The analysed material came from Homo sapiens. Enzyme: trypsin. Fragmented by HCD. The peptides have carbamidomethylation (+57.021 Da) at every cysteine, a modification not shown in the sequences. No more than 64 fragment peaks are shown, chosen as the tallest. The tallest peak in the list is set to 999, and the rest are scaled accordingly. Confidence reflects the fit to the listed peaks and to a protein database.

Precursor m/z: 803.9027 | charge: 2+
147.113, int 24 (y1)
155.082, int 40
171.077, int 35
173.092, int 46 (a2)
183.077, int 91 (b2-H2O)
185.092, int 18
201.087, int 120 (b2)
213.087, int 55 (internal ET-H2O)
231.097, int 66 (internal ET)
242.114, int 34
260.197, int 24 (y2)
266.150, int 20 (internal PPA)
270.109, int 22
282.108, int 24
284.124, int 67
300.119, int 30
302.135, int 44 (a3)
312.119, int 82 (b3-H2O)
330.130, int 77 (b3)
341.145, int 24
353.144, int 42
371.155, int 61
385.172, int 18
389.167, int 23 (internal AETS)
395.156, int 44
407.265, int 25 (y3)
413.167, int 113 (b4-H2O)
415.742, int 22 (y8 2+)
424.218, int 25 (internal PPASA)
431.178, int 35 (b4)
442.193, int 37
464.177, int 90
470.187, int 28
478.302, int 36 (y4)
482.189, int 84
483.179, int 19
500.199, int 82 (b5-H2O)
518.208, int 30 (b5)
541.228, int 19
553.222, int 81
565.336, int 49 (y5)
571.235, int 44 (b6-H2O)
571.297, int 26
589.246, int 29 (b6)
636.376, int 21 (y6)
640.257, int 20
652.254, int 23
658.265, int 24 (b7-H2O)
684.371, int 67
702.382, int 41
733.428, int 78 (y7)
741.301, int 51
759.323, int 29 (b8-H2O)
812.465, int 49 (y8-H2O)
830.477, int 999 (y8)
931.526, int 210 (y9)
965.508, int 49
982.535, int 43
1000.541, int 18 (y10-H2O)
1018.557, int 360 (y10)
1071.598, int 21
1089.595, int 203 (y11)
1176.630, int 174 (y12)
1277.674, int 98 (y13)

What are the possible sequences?
EAETSASTPPASAFLK, 99%

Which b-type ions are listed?
b2, b3, b4, b5 and b6.